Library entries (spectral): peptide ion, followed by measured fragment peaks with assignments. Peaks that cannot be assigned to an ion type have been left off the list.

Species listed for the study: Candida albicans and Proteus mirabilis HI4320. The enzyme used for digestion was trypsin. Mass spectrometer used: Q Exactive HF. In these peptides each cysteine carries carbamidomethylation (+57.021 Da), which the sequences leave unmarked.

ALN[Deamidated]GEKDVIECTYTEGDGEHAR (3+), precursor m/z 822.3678
133.043   162 Imm-C(cam),
136.076   651 Imm-Y,
157.133   768 a2,
175.119   271 y1,
185.128   228 b2,
237.123   212 TY-28 internal,
246.156   183 y2,
262.085   85 CT internal,
265.119   97 TY internal,
300.155   160 b3,
383.215   379 y3,
430.193   113 N[Deamidated]GEK internal,
486.215   97 b5,
569.279   999 y5,
684.306   170 y6,
729.344   201 b7,
741.327   976 y7,
828.409   405 b8,
852.354   107 y8-18,
870.367   579 y8,
941.490   254 b9,
971.417   954 y9,
1070.536   143 b10,
1134.479   331 y10,
1235.527   148 y11
Confidence: confident